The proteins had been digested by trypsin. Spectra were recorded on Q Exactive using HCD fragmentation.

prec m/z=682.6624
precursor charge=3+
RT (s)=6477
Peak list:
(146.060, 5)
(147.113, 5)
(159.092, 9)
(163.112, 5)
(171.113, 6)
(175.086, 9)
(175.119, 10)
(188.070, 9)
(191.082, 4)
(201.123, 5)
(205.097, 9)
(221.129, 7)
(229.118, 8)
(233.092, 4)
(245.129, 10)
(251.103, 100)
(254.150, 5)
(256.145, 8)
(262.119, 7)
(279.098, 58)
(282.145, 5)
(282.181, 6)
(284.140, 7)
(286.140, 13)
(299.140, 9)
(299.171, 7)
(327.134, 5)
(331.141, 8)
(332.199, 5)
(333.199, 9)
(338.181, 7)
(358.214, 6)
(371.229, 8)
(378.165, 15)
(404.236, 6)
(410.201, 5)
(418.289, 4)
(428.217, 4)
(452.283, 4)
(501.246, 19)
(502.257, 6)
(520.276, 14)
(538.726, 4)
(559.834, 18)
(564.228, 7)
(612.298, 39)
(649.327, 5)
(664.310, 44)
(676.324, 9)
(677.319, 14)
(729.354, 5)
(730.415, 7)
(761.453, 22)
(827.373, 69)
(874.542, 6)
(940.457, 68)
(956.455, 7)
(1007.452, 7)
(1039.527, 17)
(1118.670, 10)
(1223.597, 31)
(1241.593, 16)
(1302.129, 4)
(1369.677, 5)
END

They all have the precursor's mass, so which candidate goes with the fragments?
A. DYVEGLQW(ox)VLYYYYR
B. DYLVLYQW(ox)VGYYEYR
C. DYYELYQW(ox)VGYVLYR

(A)
How many b and y ions does each candidate match? 15 for A, 3 for B and 3 for C.

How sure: good
Labelled peaks: 159.092 (imm W); 171.113 (GL internal); 175.119 (y1); 201.123 (VE-CO internal); 229.118 (VE internal); 251.103 (a2); 279.098 (b2); 286.140 (VEG internal); 299.140 (YY-CO internal); 299.171 (GLQ internal); 327.134 (YY internal); 331.141 (QW(ox) internal); 338.181 (y2); 378.165 (b3); 428.217 (EGLQ internal); 501.246 (y3); 520.276 (y7²⁺); 564.228 (b5); 664.310 (y4); 677.319 (b6); 827.373 (y5); 940.457 (y6); 1007.452 (b8); 1039.527 (y7); 1241.593 (y8); 1369.677 (y9)